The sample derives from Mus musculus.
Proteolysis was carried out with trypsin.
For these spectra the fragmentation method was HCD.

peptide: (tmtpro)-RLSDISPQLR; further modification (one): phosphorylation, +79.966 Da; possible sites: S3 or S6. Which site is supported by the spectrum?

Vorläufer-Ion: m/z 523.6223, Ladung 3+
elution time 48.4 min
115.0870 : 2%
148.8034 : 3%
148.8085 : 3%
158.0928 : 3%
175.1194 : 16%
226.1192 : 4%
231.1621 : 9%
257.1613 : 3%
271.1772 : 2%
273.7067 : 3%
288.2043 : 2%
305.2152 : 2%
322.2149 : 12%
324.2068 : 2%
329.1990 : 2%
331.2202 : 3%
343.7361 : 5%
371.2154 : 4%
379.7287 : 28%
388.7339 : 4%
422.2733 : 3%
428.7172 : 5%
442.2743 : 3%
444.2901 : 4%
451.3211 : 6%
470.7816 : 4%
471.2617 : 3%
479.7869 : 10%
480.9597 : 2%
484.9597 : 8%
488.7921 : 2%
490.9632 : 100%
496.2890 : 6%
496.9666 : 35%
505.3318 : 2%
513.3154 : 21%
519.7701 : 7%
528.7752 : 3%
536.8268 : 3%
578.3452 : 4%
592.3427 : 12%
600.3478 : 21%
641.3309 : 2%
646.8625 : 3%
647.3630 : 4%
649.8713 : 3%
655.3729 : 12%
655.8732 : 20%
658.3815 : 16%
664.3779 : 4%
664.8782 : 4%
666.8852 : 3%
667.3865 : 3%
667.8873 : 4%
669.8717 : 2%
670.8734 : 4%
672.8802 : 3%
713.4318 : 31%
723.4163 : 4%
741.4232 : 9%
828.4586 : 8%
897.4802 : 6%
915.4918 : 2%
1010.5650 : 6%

Fits S3, not S6: y5 at 600.3478, y6 at 713.4318 and y7 at 828.4586. Localized to S3: (tmtpro)-RLS(ph)DISPQLR.

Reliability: near certain
Ions assigned: 490.9632 (p-H3PO4 3+), 713.4318 (y6), 379.7287 (b4-H3PO4 2+), 513.3154 (y4), 600.3478 (y5), 175.1194 (y1), 592.3427 (b8-H3PO4 2+), 322.2149 (b3-H3PO4 2+), 479.7869 (b6-H3PO4 2+), 231.1621 (b1 2+), 828.4586 (y7), 519.7701 (b6-H2O 2+), 1010.5650 (y9-H3PO4), 897.4802 (y8-H3PO4), 496.2890 (y4-NH3), 428.7172 (b4 2+), 226.1192 (internal PQ), 158.0928 (y1-NH3), 257.1613 (y4 2+), 528.7752 (b6 2+), 271.1772 (y2-NH3), 288.2043 (y2), 641.3309 (b8 2+), 305.2152 (whole tag)